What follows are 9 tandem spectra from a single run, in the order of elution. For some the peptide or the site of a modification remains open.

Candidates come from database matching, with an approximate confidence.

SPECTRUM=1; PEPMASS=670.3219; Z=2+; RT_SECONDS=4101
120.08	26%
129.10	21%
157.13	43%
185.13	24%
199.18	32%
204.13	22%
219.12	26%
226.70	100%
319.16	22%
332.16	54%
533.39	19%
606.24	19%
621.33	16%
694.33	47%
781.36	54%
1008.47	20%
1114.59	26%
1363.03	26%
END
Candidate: AIM(+15.99)VQSPMFDGK
Confidence: 99%
Competing matches: none
Cleavages seen: 6 of 11 | Neutral mass: 1338.629 Da | Specificity: one end was not made by the enzyme
Interpreted peaks: 332.16 [b3] | 781.36 [y7] | 694.33 [y6] | 157.13 [a2] | 120.08 [imm. F] | 185.13 [b2] | 319.16 [y3] | 204.13 [y2] | 129.10 [y1-H2O]

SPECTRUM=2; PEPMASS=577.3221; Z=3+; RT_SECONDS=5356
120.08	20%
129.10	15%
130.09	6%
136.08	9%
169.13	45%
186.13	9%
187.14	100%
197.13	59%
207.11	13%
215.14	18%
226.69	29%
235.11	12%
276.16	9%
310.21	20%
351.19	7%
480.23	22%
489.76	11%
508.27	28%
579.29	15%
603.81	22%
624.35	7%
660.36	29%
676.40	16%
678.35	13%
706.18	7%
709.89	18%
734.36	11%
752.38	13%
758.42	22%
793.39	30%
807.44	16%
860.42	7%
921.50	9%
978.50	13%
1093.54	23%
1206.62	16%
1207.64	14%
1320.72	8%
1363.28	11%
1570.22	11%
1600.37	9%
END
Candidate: TIPVILDGKDVVAM(+31.99)AR
Confidence: 80%
Competing matches: none
Neutral mass: 1728.944 Da
Interpreted peaks: 187.14 [a2] | 197.13 [b2-H2O] | 793.39 [y7] | 660.36 [y12^2] | 1093.54 [y10] | 603.81 [y11^2] | 480.23 [y4] | 758.42 [y14^2] | 310.21 [IPV internal] | 709.89 [y13^2] | 215.14 [b2] | 1206.62 [y11] | 579.29 [y5] | 978.50 [y9] | 678.35 [y6] | 489.76 [y9^2] | 921.50 [y8] | 186.13 [GK internal]

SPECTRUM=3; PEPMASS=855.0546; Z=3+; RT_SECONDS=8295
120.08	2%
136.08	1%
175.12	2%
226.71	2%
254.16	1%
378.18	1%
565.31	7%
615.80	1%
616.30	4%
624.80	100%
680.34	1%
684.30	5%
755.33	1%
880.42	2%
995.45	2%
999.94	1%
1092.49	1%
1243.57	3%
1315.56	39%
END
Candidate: GGPPFAFVEFEDPRDAEDAVYGR with a sodium ion in place of a proton (+21.982 Da); the site is not settled
Confidence: 40%
Competing matches: none
Neutral mass: 2562.142 Da
Interpreted peaks: 624.80 [y11^2] | 1315.56 [b12] | 565.31 [y5] | 684.30 [PRDAED internal] | 616.30 [y11-NH3^2] | 995.45 [y9] | 880.42 [y8] | 175.12 [y1] | 120.08 [imm. F] | 254.16 [PR internal] | 136.08 [imm. Y] | 615.80 [y11-H2O^2] | 378.18 [y3-NH3] | 999.94 [b18^2] | 680.34 [y6]

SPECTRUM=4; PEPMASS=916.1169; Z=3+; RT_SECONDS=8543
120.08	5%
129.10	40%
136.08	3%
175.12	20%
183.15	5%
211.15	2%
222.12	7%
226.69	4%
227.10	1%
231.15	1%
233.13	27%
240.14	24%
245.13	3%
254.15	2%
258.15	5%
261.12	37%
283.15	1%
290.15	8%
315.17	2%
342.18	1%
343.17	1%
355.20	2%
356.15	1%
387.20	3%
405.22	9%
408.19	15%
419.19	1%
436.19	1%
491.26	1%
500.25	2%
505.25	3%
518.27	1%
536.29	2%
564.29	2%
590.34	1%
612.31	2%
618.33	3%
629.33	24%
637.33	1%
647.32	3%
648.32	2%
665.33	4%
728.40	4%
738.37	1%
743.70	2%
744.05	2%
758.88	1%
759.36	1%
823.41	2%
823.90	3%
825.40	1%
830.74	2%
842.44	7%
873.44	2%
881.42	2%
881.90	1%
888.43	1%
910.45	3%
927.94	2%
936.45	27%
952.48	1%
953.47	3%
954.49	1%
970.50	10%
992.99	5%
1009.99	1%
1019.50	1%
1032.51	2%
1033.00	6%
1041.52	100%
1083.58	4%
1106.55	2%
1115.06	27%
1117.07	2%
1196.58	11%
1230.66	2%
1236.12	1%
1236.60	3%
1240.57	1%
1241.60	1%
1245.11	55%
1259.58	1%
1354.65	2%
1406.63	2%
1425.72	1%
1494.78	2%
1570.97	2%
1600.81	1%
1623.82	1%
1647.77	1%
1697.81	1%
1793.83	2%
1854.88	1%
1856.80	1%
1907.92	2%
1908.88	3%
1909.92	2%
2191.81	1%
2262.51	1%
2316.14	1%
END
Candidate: EKPYFPIPEEYTFIQNVPLEDR with a sodium ion in place of a proton (+21.982 Da) (unlocalised)
Confidence: 90%
Competing matches: none
Neutral mass: 2745.329 Da
Interpreted peaks: 1041.52 [y17^2] | 1245.11 [y20^2] | 261.12 [PY internal] | 936.45 [y15^2] | 233.13 [PY-CO internal] | 1115.06 [y18^2] | 629.33 [y5] | 240.14 [b2-H2O] | 175.12 [y1] | 408.19 [PYF internal] | 1196.58 [y19^2] | 970.50 [y8] | 290.15 [y2] | 842.44 [y7] | 1033.00 [y17-NH3^2] | 120.08 [imm. F] | 258.15 [b2] | 183.15 [PI-CO internal] | 992.99 [y16^2] | 728.40 [y6] | 1083.58 [y9] | 665.33 [b5] | 136.08 [imm. Y] | 1236.60 [y20-NH3^2] | 647.32 [b5-H2O] | 618.33 [PYFPI internal] | 953.47 [y8-NH3] | 505.25 [PYFP internal] | 910.45 [precursor-NH3^3] | 245.13 [FP internal] | 927.94 [y15-NH3^2] | 1106.55 [y18-NH3^2] | 315.17 [y5^2] | 612.31 [y5-NH3] | 823.41 [y13^2] | 536.29 [KPYF internal] | 211.15 [PI internal] | 1230.66 [y10] | 355.20 [b3] | 1494.78 [y12] | 500.25 [b4-H2O] | 1032.51 [y17-H2O^2] | 227.10 [PE internal] | 419.19 [y3] | 518.27 [b4] | 637.33 [a5] | 952.48 [y8-H2O] | 1854.88 [y15-NH3] | 342.18 [QNV internal] | 825.40 [y7-NH3] | 1236.12 [y20-H2O^2] | 1009.99 [b16^2]

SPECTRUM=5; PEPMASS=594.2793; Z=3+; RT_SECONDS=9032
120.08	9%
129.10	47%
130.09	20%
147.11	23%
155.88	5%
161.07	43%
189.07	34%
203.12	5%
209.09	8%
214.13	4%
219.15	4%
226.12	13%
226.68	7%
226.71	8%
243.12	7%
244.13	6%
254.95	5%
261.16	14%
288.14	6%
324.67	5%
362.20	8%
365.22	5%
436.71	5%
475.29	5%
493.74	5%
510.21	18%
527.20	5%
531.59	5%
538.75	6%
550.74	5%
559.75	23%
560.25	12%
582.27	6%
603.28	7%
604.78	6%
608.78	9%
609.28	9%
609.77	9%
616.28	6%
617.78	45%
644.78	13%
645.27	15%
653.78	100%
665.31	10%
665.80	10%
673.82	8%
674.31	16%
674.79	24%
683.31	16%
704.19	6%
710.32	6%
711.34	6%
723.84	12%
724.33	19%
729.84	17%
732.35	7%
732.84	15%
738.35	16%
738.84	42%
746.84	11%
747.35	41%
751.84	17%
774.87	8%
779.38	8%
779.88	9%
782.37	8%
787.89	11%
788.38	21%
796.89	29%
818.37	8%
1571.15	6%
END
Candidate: GMVFSINLGFSDLTNK and a calcium ion in place of two protons (+37.947 Da), position not fixed by the fragments
Confidence: 40%
Competing matches: none
Neutral mass: 1779.816 Da
Interpreted peaks: 129.10 [y1-H2O] | 161.07 [a2] | 738.84 [y13-NH3^2] | 747.35 [y13^2] | 189.07 [b2] | 796.89 [y14^2] | 147.11 [y1] | 788.38 [y14-NH3^2] | 130.09 [y1-NH3] | 738.35 [y13-H2O^2] | 261.16 [y2] | 787.89 [y14-H2O^2] | 665.31 [y12-NH3^2] | 120.08 [imm. F] | 673.82 [y12^2] | 362.20 [y3] | 732.35 [b7-NH3] | 288.14 [b3] | 244.13 [y2-NH3] | 531.59 [y14^3] | 475.29 [y4]

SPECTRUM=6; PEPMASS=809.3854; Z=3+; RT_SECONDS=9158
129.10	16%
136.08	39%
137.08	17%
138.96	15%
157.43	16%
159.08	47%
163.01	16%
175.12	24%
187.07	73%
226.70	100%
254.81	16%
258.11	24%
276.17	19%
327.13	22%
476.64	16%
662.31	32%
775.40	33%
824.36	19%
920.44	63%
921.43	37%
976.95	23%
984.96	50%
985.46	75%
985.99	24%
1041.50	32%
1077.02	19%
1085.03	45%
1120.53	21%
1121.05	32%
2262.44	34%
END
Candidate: DAASLESQLQDTQELLQEETR and a sodium ion in place of a proton (+21.982 Da), position not fixed by the fragments
Confidence: 40%
Competing matches: none
Neutral mass: 2425.134 Da
Interpreted peaks: 187.07 [b2] | 920.44 [y15^2] | 984.96 [y16^2] | 159.08 [a2] | 1085.03 [y18^2] | 775.40 [y6] | 1041.50 [y17^2] | 662.31 [y5] | 258.11 [b3] | 175.12 [y1] | 327.13 [b4-H2O] | 1120.53 [y19^2] | 276.17 [y2]

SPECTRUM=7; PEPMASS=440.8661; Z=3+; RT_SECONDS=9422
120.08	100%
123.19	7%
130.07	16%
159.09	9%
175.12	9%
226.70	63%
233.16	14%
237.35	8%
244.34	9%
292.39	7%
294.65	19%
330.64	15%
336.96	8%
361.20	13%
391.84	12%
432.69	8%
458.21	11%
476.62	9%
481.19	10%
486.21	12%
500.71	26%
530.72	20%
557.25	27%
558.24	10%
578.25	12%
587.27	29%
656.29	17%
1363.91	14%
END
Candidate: FLVFDWNWR plus a calcium ion in place of two protons (+37.947 Da), site not determined
Confidence: 90%
Competing matches: none
Neutral mass: 1319.576 Da
Interpreted peaks: 120.08 [imm. F] | 587.27 [y8^2] | 530.72 [y7^2] | 233.16 [a2] | 361.20 [y2] | 578.25 [y8-H2O^2] | 391.84 [y8^3] | 458.21 [y3-NH3] | 481.19 [y6^2] | 175.12 [y1] | 159.09 [imm. W]

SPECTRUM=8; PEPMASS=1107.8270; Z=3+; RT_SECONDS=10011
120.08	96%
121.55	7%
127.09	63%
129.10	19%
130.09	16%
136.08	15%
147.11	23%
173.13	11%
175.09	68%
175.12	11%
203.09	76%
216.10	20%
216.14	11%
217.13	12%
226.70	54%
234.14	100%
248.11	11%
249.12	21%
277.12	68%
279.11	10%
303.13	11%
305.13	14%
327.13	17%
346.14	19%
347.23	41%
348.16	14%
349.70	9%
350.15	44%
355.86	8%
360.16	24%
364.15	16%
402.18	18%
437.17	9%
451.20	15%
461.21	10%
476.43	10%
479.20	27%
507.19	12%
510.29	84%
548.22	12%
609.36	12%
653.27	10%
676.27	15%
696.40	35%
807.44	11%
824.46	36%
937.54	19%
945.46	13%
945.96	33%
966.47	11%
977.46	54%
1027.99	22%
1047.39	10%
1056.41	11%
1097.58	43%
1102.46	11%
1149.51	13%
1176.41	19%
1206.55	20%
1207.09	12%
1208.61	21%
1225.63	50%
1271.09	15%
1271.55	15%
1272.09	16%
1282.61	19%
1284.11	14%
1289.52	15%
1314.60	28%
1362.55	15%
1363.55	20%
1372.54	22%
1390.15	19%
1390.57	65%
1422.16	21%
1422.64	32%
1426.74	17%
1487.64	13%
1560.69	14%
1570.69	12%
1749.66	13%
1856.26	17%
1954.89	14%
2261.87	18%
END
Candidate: AMFESQSEDELTPFDM(+15.99)SIQC(+57.02)IQSVYISK with a sodium ion in place of a proton (+21.982 Da) (unlocalised)
Confidence: 90%
Competing matches: none
Neutral mass: 3320.459 Da
Interpreted peaks: 234.14 [y2] | 120.08 [imm. F] | 510.29 [y4] | 203.09 [b2] | 175.09 [a2] | 277.12 [FE internal] | 1390.57 [b12] | 1225.63 [y10] | 350.15 [b3] | 1097.58 [y9] | 347.23 [y3] | 824.46 [y7] | 696.40 [y6] | 1314.60 [y22^2] | 479.20 [b4] | 360.16 [PFD internal] | 147.11 [y1] | 1372.54 [b12-H2O] | 1208.61 [y10-NH3] | 249.12 [FE-CO internal] | 1422.16 [y24^2] | 1206.55 [y20^2] | 216.10 [SQ internal] | 1363.55 [a12 iso1] | 346.14 [FES-H2O internal] | 1176.41 [b10] | 1282.61 [y22-CH4SO^2] | 937.54 [y8] | 129.10 [y1-H2O] | 1390.15 [y24-CH4SO^2] | 402.18 [IQC(+57.02) internal] | 364.15 [FES internal] | 130.09 [y1-NH3] | 1362.55 [a12] | 451.20 [a4] | 136.08 [imm. Y] | 676.27 [b6-H2O] | 1289.52 [b11] | 1271.09 [y21^2] | 348.16 [M(+15.99)SI internal] | 548.22 [b5-H2O] | 507.19 [PFDM(+15.99) internal] | 609.36 [y5] | 216.14 [y2-H2O] | 303.13 [SQS internal] | 807.44 [y7-NH3] | 966.47 [y16^2] | 279.11 [MF internal] | 461.21 [TPFD internal] | 1047.39 [b9]

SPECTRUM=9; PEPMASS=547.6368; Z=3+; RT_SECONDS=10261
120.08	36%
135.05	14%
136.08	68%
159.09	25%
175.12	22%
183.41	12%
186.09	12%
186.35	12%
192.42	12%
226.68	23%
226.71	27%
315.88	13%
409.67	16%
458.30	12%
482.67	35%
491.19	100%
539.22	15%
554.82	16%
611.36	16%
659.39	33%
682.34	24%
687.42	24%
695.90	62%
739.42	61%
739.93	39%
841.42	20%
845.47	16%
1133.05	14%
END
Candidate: YSAVLDAVIASAGLLR, carrying a sodium ion in place of a proton (+21.982 Da) at an undetermined site
Confidence: 40%
Competing matches: none
Neutral mass: 1639.889 Da
Interpreted peaks: 136.08 [imm. Y] | 695.90 [y14^2] | 739.42 [y15^2] | 687.42 [y7] | 175.12 [y1] | 841.42 [b8] | 458.30 [y4]

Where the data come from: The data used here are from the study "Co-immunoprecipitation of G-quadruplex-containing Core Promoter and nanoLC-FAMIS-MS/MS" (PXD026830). The sample was sourced from Homo sapiens. Recorded for this sample: strain: HEK293T; material: nuclear extract; extract: pull-down with biotinylated G4-containing core promoter DNA; treatment: TMPyP4; dose: 20 µM. Peptides were generated by digestion with trypsin. Acquisition details: instrument Orbitrap Exploris 480, fragmentation HCD.